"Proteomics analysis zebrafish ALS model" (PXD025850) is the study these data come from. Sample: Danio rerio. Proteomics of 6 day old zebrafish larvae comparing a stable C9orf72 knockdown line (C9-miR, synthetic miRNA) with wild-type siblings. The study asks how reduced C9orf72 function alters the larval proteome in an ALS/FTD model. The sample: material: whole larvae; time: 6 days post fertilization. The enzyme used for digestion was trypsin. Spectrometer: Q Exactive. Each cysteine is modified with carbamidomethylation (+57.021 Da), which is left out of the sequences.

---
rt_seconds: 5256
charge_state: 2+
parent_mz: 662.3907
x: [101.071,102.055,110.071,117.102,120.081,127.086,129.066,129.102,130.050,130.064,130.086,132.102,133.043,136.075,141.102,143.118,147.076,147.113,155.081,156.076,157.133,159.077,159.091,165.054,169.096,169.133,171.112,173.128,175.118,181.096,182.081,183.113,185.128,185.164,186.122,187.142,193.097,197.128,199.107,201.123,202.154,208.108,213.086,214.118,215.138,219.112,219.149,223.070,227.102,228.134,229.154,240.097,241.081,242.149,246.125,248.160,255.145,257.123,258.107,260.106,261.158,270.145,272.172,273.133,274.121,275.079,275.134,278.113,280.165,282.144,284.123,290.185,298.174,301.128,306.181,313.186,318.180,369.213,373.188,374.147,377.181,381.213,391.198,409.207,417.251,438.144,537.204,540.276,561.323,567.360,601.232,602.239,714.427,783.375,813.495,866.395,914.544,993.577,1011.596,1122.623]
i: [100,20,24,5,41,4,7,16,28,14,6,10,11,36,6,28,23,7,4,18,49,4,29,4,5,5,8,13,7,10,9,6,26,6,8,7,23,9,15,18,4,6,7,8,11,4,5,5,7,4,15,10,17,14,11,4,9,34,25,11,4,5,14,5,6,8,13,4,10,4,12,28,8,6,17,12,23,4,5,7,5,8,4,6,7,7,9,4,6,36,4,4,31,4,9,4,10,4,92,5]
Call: ALQPTVFPVVPR
Posterior probability: 99%
Other candidates: none found
Mods: none | Explained intensity: 35% | Cleavages seen: 8 of 11 | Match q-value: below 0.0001 | Protein match: Long-chain-fatty-acid--CoA ligase 5 isoform X1 (acsl5, A0AC58GVC4) | Location: 342-353 | Species: Danio rerio | Order taken from the database: A1-L2, P8-V10
Interpreted peaks: 175.118 [y1]; 272.172 [y2]; 567.360 [y5]; 714.427 [y6]; 813.495 [y7]; 914.544 [y8]; 1011.596 [y9]; 185.128 [b2]; 313.186 [b3]; 255.145 [y2-NH3]; 993.577 [y9-H2O]; 1122.623 [y10-NH3]; 561.323 [y10-H2O++]; 157.133 [a2]; 280.165 [int(PTV-H2O)]; 298.174 [int(PTV)]; 101.071 [Imm-Q]; 120.081 [Imm-F]